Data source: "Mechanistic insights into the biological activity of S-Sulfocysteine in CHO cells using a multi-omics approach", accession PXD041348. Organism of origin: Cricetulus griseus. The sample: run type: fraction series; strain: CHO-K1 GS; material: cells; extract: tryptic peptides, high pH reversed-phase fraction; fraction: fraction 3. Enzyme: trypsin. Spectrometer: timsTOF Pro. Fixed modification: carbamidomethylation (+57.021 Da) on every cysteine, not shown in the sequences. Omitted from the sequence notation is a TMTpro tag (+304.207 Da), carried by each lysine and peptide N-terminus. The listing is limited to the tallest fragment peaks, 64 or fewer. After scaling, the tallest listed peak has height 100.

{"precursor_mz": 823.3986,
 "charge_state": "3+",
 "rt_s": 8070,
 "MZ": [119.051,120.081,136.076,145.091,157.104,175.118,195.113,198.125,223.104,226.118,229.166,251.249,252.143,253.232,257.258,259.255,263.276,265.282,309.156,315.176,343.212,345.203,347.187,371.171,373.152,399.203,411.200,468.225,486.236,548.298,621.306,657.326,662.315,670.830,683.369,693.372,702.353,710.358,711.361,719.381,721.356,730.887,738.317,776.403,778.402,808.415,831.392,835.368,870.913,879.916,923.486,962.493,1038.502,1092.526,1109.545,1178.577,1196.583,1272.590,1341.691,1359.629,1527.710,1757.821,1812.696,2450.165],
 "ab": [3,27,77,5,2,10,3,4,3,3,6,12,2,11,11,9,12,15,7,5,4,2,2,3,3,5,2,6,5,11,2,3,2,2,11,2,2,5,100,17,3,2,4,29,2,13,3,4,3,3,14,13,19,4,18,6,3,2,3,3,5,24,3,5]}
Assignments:
| m/z | ion |
|---|---|
| 120.081 | imm. F |
| 136.076 | imm. Y |
| 175.118 | y1 |
| 195.113 | internal PP |
| 198.125 | internal PQ-CO |
| 226.118 | internal PQ |
| 399.203 | internal PPGF |
| 486.236 | internal PPGFS |
| 548.298 | b2 |
| 683.369 | a3 |
| 702.353 | y6-NH3 |
| 711.361 | b3 |
| 719.381 | y6 |
| 776.403 | y7 |
| 808.415 | b4 |
| 870.913 | y16-NH3²⁺ |
| 962.493 | b6 |
| 1038.502 | y9 |
| 1092.526 | b7-NH3 |
| 1109.545 | b7 |
| 1178.577 | b8-H2O |
| 1196.583 | b8 |
| 1272.590 | y11 |
| 1359.629 | b9 |
| 1527.710 | b11-H2O |
| 1757.821 | y16 |
Top hit: ENYPPGFSYADFGPQFTAR (prob. 99%)
Modifications: only the fixed ones
Formula: C109[13C]7H159N25[15N]2O33
Mass error: -1.2 ppm
Matched intensity: 69%
Cleavages seen: 11 of 18
Protein's organism: Cricetulus griseus
Neutral mass: 2467.174 Da
Residues the ladder does not order: E1-N2, P5-G6, D11-F12, P14-A18